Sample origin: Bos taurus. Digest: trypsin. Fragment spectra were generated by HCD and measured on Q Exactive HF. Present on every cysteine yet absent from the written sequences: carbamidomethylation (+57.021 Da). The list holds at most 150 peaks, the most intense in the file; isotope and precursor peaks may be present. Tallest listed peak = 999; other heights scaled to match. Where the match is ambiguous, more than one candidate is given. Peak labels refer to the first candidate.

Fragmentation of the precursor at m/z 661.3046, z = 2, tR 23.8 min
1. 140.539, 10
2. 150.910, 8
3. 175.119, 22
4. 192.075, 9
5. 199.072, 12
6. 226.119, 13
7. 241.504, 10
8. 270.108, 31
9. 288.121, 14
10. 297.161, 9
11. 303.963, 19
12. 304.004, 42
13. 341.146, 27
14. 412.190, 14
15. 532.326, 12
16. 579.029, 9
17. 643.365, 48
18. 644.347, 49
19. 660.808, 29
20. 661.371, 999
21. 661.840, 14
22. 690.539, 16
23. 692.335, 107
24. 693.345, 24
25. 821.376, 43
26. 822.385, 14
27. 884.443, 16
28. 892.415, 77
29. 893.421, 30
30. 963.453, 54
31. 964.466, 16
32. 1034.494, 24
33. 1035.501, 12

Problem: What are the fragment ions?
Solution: {"175.119": "y1", "692.335": "y5", "821.376": "y6", "892.415": "y7", "963.453": "y8", "1034.494": "y9", "288.121": "b3", "199.072": "b2-H2O", "270.108": "b3-H2O", "341.146": "b4-H2O", "822.385": "y6 isotope", "893.421": "y7 isotope", "1035.501": "y9 isotope"}

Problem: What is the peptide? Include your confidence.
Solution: ESAAAAEPYQER (99%)

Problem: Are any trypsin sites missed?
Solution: None.

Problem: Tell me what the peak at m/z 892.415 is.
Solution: Peak at m/z 892.415, assigned y7: the last 7 residues (AEPYQER), charge 1+.

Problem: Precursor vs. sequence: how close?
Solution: m/z (calc) = 661.3046; error = 0.0 ppm.